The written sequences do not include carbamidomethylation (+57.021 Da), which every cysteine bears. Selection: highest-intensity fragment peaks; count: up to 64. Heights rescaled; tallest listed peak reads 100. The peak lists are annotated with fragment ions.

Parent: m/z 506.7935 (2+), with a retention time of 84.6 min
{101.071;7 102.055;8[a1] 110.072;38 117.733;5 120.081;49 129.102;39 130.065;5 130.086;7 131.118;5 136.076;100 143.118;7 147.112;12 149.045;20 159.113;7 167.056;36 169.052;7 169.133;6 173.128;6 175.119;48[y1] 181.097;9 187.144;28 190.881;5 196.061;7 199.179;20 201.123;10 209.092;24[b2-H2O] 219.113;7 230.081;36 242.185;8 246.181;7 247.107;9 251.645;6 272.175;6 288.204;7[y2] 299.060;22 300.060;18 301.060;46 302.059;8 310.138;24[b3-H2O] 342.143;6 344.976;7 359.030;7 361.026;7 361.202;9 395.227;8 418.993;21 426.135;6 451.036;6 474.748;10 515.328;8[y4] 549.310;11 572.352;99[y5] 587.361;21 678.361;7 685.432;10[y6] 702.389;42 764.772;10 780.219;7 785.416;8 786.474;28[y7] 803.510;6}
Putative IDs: {"EPTLGNLLR": "very strong, 99%"}
Modified residues: none; Chemical formula: C44H77N13O14; Calculated monoisotopic mass: 1011.5713 Da; Precursor mass error: +1.1 ppm; Explained intensity: 24%; Cleavages seen: 6 of 8; Protein: Protein FAM83D (Fam83d, Q9D7I8); Organism: Mus musculus; Precursor neutral mass: 1011.572 Da

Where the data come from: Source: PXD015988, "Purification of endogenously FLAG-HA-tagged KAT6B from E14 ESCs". Species of origin: Mus musculus. Digested with trypsin. Instrument: Orbitrap Fusion Lumos (fragmentation by HCD).